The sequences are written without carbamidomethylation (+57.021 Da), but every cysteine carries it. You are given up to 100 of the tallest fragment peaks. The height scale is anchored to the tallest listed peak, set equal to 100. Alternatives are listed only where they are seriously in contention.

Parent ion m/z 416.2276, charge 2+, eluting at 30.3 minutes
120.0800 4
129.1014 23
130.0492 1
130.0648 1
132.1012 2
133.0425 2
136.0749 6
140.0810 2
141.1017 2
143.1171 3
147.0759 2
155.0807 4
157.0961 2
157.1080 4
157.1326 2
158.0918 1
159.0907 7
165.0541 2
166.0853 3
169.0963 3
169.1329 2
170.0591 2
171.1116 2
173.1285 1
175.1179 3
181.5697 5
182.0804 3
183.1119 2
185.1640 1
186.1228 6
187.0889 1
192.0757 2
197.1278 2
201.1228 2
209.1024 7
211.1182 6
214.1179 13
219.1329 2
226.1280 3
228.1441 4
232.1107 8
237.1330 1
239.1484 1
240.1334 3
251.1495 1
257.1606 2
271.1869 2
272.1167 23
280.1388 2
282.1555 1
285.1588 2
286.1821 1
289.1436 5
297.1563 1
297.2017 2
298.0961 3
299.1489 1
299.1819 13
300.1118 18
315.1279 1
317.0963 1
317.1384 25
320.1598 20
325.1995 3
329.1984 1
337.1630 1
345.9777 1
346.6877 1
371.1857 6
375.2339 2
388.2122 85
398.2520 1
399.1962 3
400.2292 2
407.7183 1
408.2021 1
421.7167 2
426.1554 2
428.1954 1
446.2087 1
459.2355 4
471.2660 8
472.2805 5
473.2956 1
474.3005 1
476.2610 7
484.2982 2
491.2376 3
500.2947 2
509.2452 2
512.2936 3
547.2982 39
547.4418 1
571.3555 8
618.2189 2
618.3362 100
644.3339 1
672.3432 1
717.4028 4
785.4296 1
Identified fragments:
| m/z | ion |
|---|---|
| 166.0853 | y1 +F |
| 320.1598 | y3 +PG |
| 476.2610 | y4 +R |
| 547.2982 | y5 +A |
| 618.3362 | y6 +A |
| 717.4028 | y7 +V |
| 214.1179 | b3 +GGV |
| 285.1588 | b4 +A |
| 512.2936 | b6 +AR |
| 459.2355 | y4-NH3 |
| 186.1228 | a3 |
| 257.1606 | a4 |
| 484.2982 | a6 |
| 299.1819 | internal AAR |
| 325.1995 | internal ARP |
| 398.2520 | internal VAAR |
| 120.0800 | immonium F |
Candidate: GGVAARPGF
P(correct): 99%
Mods: none
Chemical formula: C37H58N12O10
Error: +0.9 ppm
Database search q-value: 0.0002
Protein: Elastin (ELN, P15502)
Residues: 757-765
Residues the ladder does not order: P7-G8

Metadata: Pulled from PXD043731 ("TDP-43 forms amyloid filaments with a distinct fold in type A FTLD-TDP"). Sample species: Homo sapiens. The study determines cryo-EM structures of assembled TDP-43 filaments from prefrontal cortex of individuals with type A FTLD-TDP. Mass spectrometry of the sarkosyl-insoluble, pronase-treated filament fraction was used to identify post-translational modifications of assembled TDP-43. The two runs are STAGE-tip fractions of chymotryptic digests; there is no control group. enzyme=chymotrypsin. Measured on Orbitrap Eclipse (HCD).